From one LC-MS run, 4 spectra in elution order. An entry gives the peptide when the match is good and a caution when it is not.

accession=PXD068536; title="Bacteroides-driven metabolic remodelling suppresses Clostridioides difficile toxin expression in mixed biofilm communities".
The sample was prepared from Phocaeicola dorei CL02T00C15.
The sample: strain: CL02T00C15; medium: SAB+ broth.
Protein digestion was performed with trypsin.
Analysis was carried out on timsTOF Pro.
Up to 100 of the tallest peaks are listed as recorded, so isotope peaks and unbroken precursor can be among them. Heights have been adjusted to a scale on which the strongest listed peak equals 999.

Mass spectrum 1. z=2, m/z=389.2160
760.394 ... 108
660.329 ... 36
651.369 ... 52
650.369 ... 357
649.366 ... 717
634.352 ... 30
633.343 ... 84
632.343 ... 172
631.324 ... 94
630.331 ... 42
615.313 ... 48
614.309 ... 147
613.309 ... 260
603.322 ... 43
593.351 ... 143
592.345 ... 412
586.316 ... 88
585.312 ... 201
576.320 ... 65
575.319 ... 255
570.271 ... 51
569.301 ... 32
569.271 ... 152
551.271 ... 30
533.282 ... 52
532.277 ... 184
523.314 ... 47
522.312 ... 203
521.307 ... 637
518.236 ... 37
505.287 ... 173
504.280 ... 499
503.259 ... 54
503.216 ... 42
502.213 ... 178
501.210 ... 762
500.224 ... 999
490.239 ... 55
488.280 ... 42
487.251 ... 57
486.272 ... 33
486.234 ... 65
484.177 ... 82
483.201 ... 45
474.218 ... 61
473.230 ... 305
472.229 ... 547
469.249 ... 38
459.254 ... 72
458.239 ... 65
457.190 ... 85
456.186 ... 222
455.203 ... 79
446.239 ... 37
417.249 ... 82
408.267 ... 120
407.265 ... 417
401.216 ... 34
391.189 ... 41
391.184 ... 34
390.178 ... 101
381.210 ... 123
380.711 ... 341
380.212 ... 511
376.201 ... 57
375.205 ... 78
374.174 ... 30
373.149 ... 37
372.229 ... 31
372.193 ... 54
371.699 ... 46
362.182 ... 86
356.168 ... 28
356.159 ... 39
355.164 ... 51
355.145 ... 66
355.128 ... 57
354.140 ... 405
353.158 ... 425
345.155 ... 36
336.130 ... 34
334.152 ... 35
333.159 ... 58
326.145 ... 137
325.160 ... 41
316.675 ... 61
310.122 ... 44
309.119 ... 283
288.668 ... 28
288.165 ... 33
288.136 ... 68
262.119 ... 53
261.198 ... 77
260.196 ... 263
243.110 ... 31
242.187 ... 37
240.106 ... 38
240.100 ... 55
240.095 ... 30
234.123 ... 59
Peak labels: none
Proposed peptide: no confident match

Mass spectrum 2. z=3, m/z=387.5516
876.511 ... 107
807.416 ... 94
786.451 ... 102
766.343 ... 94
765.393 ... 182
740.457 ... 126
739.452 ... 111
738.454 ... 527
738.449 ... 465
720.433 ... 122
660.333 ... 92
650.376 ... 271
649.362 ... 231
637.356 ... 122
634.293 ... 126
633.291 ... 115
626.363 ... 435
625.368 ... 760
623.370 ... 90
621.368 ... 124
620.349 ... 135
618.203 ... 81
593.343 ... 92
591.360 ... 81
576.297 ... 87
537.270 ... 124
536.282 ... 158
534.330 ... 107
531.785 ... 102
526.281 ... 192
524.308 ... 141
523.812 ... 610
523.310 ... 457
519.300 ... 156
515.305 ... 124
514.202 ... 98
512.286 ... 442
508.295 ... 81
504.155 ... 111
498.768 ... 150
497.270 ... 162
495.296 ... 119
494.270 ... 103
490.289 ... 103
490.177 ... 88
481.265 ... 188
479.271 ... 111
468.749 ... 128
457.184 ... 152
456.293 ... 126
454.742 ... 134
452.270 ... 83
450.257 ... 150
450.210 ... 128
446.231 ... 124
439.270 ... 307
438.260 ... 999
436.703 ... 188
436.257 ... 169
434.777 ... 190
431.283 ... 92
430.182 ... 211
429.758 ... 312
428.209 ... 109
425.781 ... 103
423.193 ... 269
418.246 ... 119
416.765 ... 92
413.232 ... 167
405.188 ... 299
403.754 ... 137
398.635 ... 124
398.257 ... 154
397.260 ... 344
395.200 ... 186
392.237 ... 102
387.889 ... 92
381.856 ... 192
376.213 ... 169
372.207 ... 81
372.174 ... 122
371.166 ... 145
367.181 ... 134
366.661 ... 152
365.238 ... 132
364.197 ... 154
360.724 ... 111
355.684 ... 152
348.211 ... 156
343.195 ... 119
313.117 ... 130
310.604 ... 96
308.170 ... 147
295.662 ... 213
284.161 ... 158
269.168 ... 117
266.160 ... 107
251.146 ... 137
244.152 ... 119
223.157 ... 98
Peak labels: none
Proposed peptide: none found

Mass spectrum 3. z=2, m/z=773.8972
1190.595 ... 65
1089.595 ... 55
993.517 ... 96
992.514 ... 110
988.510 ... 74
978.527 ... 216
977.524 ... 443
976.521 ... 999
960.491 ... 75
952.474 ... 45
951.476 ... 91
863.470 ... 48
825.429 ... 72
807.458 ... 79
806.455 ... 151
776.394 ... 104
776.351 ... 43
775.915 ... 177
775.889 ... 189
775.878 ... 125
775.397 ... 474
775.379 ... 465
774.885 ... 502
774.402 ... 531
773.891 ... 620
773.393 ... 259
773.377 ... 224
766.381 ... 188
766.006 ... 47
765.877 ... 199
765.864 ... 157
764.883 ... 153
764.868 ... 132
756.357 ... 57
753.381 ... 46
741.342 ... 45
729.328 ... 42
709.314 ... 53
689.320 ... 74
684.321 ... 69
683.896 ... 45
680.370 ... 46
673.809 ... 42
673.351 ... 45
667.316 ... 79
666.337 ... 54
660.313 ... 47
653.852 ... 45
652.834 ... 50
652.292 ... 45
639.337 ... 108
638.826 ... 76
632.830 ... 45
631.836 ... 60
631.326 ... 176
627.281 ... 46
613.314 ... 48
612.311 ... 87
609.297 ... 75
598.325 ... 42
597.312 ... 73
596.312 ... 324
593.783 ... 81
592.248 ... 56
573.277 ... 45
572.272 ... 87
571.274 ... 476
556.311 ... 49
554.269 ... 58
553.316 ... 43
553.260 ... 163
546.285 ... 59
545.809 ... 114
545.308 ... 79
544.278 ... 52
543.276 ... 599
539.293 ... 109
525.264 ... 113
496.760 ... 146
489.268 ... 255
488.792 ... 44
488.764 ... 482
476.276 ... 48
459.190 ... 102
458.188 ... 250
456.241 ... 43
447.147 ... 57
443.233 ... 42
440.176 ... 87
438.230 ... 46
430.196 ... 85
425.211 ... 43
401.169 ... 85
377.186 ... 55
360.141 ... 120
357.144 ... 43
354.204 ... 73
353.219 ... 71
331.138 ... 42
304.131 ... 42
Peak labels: none
Proposed peptide: unknown

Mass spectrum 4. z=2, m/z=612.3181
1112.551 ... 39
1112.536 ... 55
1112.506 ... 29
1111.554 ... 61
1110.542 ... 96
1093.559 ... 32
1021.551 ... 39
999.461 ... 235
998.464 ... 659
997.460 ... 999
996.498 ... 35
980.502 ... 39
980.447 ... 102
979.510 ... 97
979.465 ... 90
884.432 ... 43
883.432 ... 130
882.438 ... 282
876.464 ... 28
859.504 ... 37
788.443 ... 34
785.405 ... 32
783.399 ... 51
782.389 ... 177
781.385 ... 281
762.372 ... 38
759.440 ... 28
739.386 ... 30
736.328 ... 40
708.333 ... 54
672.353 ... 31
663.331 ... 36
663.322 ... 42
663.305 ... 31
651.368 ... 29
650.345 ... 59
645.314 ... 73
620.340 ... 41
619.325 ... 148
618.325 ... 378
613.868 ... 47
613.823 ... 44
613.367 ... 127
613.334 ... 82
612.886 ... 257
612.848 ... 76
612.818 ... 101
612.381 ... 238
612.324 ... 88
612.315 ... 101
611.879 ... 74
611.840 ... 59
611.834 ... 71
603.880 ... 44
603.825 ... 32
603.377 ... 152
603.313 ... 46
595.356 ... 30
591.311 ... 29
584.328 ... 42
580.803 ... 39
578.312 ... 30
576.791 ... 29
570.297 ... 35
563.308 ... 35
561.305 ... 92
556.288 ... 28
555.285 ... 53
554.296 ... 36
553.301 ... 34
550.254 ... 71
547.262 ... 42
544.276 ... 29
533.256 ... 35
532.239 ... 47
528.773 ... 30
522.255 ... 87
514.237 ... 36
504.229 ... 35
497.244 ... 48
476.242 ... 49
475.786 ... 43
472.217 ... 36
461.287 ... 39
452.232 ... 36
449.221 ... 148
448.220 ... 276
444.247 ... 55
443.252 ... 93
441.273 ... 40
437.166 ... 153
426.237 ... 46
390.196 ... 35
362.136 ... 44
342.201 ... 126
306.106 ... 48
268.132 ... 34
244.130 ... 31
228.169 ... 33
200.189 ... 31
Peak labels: none
Proposed peptide: not identified